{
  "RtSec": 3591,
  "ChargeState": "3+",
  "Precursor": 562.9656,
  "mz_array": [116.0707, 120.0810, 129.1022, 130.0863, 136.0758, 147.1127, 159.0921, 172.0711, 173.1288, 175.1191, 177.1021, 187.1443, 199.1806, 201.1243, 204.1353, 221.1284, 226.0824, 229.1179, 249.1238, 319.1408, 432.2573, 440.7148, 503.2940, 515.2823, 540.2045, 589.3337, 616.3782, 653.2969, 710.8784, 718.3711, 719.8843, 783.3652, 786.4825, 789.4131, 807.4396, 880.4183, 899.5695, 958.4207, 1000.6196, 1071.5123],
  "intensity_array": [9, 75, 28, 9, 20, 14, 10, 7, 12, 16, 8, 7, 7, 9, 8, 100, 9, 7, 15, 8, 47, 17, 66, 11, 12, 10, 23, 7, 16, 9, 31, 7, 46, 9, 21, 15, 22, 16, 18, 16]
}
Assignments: y_1 +R = 175.1191, y_4 +GVT = 432.2573, y_5 +A = 503.2940, y_6 +L = 616.3782, y_8 +GL = 786.4825, y_9 +I = 899.5695, y_10 +T = 1000.6196, y_14++ = 719.8843, b_2 +TF = 249.1238, b_9 = 958.4207, b_10 +L = 1071.5123, y_14-H2O++ = 710.8784, a_2 = 221.1284, internal VT-CO = 173.1288, internal VT = 201.1243, imm. F = 120.0810
Suggested sequence: TFGEDHTIGLLAGVTR (confident)
Modified residues: none
Theoretical neutral mass: 1685.8737 Da
Error: +0.8 ppm
Share of listed intensity explained: 66%
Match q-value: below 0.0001
Residues whose order the peaks leave open: T1-F2, G3-H6, G13-T15

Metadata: Taxon: Maribacter sp. MAR_2009_72. Conditions of this sample: strain: MAR_2009_72 (DSM 29384); material: cells; medium: HaHa_100V with 0.3 g/L casamino acids; treatment: galactose; dose: 2 g/L; time: harvest at OD600 0.25. The peptides result from digestion with trypsin. Fragmentation: HCD; instrument: Q Exactive HF.